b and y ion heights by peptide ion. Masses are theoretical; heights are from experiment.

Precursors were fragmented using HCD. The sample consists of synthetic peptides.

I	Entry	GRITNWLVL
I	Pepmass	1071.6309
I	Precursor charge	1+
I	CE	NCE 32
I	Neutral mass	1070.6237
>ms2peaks
{940.536, 10000} [b8]
{841.468, 5806} [b7]
{542.305, 4194} [b5]
{728.384, 3225} [b6]
{214.130, 2903} [b2]
{327.214, 1290} [b3]

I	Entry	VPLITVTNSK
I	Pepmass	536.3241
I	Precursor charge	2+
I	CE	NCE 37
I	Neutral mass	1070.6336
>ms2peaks
{762.436, 10000} [y7]
{649.352, 9399} [y6]
{449.235, 5200} [y4]
{875.520, 5200} [y8]
{197.128, 4099} [b2]
{548.304, 2700} [y5]
{348.188, 2400} [y3]
{310.213, 2300} [b3]
{486.790, 2200} [y9^2]
{234.145, 1500} [y2]
{972.572, 1200} [y9]
{147.113, 600} [y1]
{423.297, 300} [b4]
{524.344, 200} [b5]

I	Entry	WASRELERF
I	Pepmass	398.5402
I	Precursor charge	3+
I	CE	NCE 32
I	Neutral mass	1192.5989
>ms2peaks
{504.267, 10000} [y8^2]
{468.749, 1600} [y7^2]
{451.230, 800} [y3]
{693.357, 800} [y5]
{166.086, 600} [y1]
{564.314, 600} [y4]
{322.187, 500} [y2]
{425.233, 200} [y6^2]

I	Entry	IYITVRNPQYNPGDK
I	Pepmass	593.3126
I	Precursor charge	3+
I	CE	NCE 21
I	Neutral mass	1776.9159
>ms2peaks
{751.392, 10000} [y13^2]
{694.849, 3899} [y12^2]
{277.155, 2700} [b2]
{832.923, 1700} [y14^2]
{644.326, 800} [y11^2]
{459.719, 400} [y8^2]
{594.791, 400} [y10^2]
{390.239, 300} [b3]
{693.320, 200} [y6]
{860.499, 200} [b7]
{491.286, 100} [b4]

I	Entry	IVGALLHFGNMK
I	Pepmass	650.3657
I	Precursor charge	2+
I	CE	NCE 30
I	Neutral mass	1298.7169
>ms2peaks
{1087.572, 10000} [y10]
{544.289, 6201} [y10^2]
{733.345, 5200} [y6]
{593.824, 5000} [y11^2]
{846.429, 3601} [y7]
{213.160, 2900} [b2]
{596.286, 2800} [y5]
{959.513, 2700} [y8]
{270.181, 2200} [b3]
{341.218, 2100} [b4]
{147.113, 1400} [y1]
{449.218, 1300} [y4]
{454.302, 1200} [b5]
{1186.640, 1000} [y11]
{1030.550, 700} [y9]
{515.779, 600} [y9^2]
{278.153, 500} [y2]
{480.260, 500} [y8^2]
{704.445, 500} [b7]
{367.176, 400} [y6^2]
{423.718, 400} [y7^2]
{851.514, 400} [b8]
{1022.578, 400} [b10]
{1153.619, 400} [b11]
{392.196, 300} [y3]
{567.386, 300} [b6]

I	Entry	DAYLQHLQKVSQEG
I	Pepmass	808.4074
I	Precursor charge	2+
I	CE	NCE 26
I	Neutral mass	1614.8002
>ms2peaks
{350.135, 10000} [b3]
{770.891, 7300} [b13^2]
{969.479, 5801} [b8]
{1025.537, 5400} [y9]
{420.173, 5000} [y4]
{1196.642, 4500} [b10]
{706.370, 4399} [b12^2]
{841.420, 4199} [b7]
{647.336, 3999} [y6]
{728.336, 3899} [b6]
{463.219, 3799} [b4]
{888.479, 3501} [y8]
{775.394, 3201} [y7]
{715.375, 3101} [y12^2]
{633.844, 3000} [y11^2]
{187.071, 2800} [b2]
{333.140, 2800} [y3]
{1097.574, 2700} [b9]
{750.894, 2500} [y13^2]
{598.825, 2100} [b10^2]
{519.241, 1700} [y5]
{513.272, 1600} [y9^2]
{642.341, 1600} [b11^2]
{1153.596, 1600} [y10]
{1283.674, 1500} [b11]
{205.082, 1200} [y2]
{577.302, 1200} [y10^2]
{591.277, 1200} [b5]
{1266.680, 900} [y11]
{549.291, 800} [b9^2]

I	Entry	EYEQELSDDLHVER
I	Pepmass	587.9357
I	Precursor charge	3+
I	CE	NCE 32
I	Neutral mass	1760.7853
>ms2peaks
{485.733, 10000} [y8^2]
{970.459, 6099} [y8]
{542.275, 5000} [y9^2]
{540.289, 4800} [y4]
{403.230, 3501} [y3]
{883.427, 2600} [y7]
{304.162, 2200} [y2]
{442.217, 2200} [y7^2]
{768.400, 2200} [y6]
{1083.543, 1899} [y9]
{606.796, 1801} [y10^2]
{175.119, 1700} [y1]
{270.648, 1700} [y4^2]
{327.190, 1700} [y5^2]
{293.113, 1500} [b2]
{384.704, 1400} [y6^2]
{1212.585, 1000} [y10]
{670.826, 400} [y11^2]
{422.156, 300} [b3]
{735.347, 300} [y12^2]
{792.341, 300} [b6]
{679.257, 200} [b5]

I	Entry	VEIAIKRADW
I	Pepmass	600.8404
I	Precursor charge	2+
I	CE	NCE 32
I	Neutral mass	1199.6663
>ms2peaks
{229.118, 10000} [b2]
{859.478, 10000} [y7]
{972.562, 6602} [y8]
{486.785, 6499} [y8^2]
{788.441, 5098} [y6]
{675.357, 4500} [y5]
{551.306, 3101} [y9^2]
{498.795, 2500} [b9^2]
{342.202, 2300} [b3]
{430.243, 2300} [y7^2]
{413.239, 1600} [b4]
{547.262, 1500} [y4]
{1101.605, 1300} [y9]
{205.097, 1200} [y1]
{394.724, 800} [y6^2]
{996.584, 400} [b9]
{320.124, 300} [y2]
{526.324, 200} [b5]
{810.520, 200} [b7]
{338.182, 100} [y5^2]
{405.763, 100} [b7^2]

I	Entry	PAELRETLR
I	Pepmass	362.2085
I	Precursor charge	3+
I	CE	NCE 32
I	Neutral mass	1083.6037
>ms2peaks
{494.283, 10000} [y8^2]
{394.243, 3701} [y6^2]
{458.764, 1700} [y7^2]
{175.119, 1600} [y1]
{518.293, 900} [y4]
{389.251, 600} [y3]
{169.097, 300} [b2]
{288.203, 200} [y2]
{337.701, 200} [y5^2]
{298.140, 100} [b3]

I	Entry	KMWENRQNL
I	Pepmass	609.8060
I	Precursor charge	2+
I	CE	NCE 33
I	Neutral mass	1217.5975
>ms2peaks
{959.469, 10000} [y7]
{1090.510, 7100} [y8]
{773.390, 2900} [y6]
{644.347, 2500} [y5]
{260.143, 700} [b2]
{544.259, 500} [b8^2]
{446.222, 300} [b3]
{530.305, 300} [y4]
{845.409, 300} [b6]
{246.145, 200} [y2]
{487.237, 200} [b7^2]
{374.203, 100} [y3]
{575.265, 100} [b4]
{973.467, 100} [b7]

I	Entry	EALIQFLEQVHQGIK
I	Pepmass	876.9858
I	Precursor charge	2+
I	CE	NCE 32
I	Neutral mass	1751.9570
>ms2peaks
{314.171, 10000} [b3]
{201.087, 7500} [b2]
{1198.658, 5098} [y10]
{582.336, 4900} [y5]
{1051.589, 3999} [y9]
{938.505, 3501} [y8]
{1326.716, 3101} [y11]
{427.255, 1899} [b4]
{445.277, 1899} [y4]
{809.463, 1801} [y7]
{681.404, 1700} [y6]
{317.218, 1400} [y3]
{654.851, 1000} [b11^2]
{1439.801, 1000} [y12]
{147.113, 900} [y1]
{702.382, 800} [b6]
{720.404, 800} [y12^2]
{1308.695, 800} [b11]
{555.314, 600} [b5]
{663.862, 600} [y11^2]
{599.833, 400} [y10^2]
{776.946, 400} [y13^2]
{815.466, 300} [b7]
{260.197, 200} [y2]
{526.298, 200} [y9^2]
{1436.753, 200} [b12]
{944.509, 100} [b8]
{1072.567, 100} [b9]
{1171.636, 100} [b10]